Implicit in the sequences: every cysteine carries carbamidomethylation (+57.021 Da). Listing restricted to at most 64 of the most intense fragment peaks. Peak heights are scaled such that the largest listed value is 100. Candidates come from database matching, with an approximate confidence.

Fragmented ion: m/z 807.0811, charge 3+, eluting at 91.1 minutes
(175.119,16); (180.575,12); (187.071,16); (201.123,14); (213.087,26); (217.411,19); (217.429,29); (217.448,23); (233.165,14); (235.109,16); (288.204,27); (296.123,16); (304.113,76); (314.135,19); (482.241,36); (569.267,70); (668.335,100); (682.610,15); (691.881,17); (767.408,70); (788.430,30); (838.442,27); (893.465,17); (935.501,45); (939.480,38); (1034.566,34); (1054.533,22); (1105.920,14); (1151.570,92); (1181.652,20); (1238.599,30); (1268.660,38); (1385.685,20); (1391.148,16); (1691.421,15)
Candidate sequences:
  KPSTFNLFVFSPDTAVVSGSYR: 0.99
Mods: none
Formula: C112H167N27O33
Monoisotopic mass: 2418.2220 Da
Mass error: -0.2 ppm
Intensity explained: 70%
Bond coverage: 13 of 21
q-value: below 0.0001
Protein: Alpha-L-iduronidase (IDUA, E1BDR2)
Location: 597-618
Precursor neutral mass: 2418.221 Da
Order not shown by the fragments: K1-L7, G19-Y21
Annotated peaks:
(175.119,16) <y_1>; (180.575,12) <?>; (187.071,16) <?>; (201.123,14) <?>; (213.087,26) <internal-PD>; (217.411,19) <?>; (217.429,29) <?>; (217.448,23) <?>; (233.165,14) <?>; (235.109,16) <internal-FS>; (288.204,27) <?>; (296.123,16) <internal-PDT-H2O>; (304.113,76) <?>; (314.135,19) <internal-PDT>; (482.241,36) <y_4>; (569.267,70) <y_5>; (668.335,100) <y_6>; (682.610,15) <?>; (691.881,17) <?>; (767.408,70) <y_7>; (788.430,30) <b_7>; (838.442,27) <y_8>; (893.465,17) <?>; (935.501,45) <b_8>; (939.480,38) <y_9>; (1034.566,34) <b_9>; (1054.533,22) <y_10>; (1105.920,14) <?>; (1151.570,92) <y_11>; (1181.652,20) <b_10>; (1238.599,30) <y_12>; (1268.660,38) <b_11>; (1385.685,20) <y_13>; (1391.148,16) <?>; (1691.421,15) <?>

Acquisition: The sample comes from Bos taurus. Sample conditions: material: anterior pituitary; time: 21 weeks of age. Protein cleavage by trypsin. MS instrument: Q Exactive HF | fragmentation: HCD.